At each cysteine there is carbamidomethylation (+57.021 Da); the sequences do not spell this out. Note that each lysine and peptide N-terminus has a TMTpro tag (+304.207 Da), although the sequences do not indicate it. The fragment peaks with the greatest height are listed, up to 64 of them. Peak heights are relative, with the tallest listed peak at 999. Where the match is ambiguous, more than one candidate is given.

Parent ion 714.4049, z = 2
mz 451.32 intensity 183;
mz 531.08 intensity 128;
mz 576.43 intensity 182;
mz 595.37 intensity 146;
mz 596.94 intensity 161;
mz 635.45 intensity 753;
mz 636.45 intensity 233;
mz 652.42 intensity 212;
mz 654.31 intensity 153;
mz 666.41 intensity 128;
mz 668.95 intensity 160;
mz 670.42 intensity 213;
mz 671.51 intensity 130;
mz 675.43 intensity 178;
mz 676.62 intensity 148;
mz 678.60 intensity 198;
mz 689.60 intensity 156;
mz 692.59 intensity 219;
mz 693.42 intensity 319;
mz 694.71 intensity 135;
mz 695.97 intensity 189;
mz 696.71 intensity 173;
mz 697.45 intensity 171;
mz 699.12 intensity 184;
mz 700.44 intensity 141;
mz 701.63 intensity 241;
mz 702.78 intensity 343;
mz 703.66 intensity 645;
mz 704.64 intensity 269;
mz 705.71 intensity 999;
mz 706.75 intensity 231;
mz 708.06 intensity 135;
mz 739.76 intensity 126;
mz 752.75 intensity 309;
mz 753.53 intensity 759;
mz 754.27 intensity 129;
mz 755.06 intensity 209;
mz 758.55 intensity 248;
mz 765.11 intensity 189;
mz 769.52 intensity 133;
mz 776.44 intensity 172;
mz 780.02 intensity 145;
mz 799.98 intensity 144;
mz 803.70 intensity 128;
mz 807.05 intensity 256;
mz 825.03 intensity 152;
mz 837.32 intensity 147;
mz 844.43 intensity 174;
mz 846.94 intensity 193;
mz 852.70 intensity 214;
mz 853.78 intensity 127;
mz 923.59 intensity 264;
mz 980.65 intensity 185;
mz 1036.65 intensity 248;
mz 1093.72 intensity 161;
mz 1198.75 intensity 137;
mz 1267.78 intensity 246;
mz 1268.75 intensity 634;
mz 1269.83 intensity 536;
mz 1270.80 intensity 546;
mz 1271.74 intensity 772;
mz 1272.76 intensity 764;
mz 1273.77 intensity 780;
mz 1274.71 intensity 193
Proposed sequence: SLFTVGALCR
Confidence in the match: secure
Other candidates: none in contention
Molecular formula: C57[13C]7H107N15[15N]2O17S | Calculated mass: 1426.7927 Da | Error: +1.8 ppm | Intensity explained: 21% | Bond coverage: 7 of 9 | Source protein: Nipped-B-like protein (NIPBL, Q6KC79) | Residues: 2143-2152 | Observed mass: 1426.795 Da | Order not fixed by the main ion series: G6-A7, C9-R10
Explained peaks: 576.43 y5, 652.42 b3, 675.43 y6, 705.71 parent-H2O 2+, 753.53 b4, 776.44 y7, 852.70 b5, 853.78 b5 isotope, 923.59 y8, 980.65 b7, 1036.65 y9, 1093.72 b8

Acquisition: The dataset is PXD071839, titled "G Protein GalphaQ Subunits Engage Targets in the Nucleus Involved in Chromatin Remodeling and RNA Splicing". The sample originates from Homo sapiens. The sample: strain: HEK293A; material: cells; extract: streptavidin pulldown of biotinylated proteins; multiplexed conditions: Galphaq(Q209L)-TurboID, Galphaq(wild type)-TurboID, TurboID-CaaX control. The digesting enzyme was trypsin. MS instrument: Orbitrap Fusion | fragmentation: CID. Expect fragment mass errors of up to 0.5 m/z.